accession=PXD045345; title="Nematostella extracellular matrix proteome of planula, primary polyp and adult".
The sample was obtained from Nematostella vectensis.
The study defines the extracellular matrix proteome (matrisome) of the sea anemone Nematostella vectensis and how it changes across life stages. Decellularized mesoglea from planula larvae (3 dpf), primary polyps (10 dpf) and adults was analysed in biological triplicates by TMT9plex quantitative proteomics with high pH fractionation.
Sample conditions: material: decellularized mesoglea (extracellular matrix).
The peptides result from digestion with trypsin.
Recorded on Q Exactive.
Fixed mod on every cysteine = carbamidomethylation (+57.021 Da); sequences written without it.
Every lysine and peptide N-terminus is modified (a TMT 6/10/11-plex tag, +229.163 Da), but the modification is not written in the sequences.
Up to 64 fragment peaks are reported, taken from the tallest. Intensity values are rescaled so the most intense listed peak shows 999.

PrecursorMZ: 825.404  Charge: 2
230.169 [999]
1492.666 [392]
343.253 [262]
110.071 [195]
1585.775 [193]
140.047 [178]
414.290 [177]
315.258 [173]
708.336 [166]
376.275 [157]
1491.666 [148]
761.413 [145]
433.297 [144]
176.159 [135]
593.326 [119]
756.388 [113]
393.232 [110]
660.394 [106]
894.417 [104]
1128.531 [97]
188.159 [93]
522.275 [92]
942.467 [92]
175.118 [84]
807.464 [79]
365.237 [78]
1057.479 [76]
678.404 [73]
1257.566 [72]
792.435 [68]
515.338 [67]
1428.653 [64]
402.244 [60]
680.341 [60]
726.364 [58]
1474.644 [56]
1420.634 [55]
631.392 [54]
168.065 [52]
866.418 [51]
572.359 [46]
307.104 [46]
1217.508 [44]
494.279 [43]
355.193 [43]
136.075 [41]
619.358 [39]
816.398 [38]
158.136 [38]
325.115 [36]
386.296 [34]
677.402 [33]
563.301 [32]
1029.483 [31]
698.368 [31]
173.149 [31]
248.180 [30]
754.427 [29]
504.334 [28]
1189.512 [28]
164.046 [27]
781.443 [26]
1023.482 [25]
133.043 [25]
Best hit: YEGEWYCGK (confidence 99%)
Mods: only the fixed ones | Bond coverage: 7 of 8 | Source protein: Junctophilin (NEMVEDRAFT_v1g185329, A7S3X5) | Protein's organism: Nematostella vectensis
Labelled peaks:
Imm-C(cam)	133.04
Imm-Y	136.08
intact tag	230.17
a1	365.24
y1	376.28
b1	393.23
y2	433.30
a2	494.28
b2	522.28
y3	593.33
a4	680.34
b4	708.34
y4	756.39
prec-H2O++	816.40
a5	866.42
b5	894.42
y5	942.47
a6	1029.48
b6	1057.48
y7	1128.53
a7	1189.51
b7	1217.51
y8	1257.57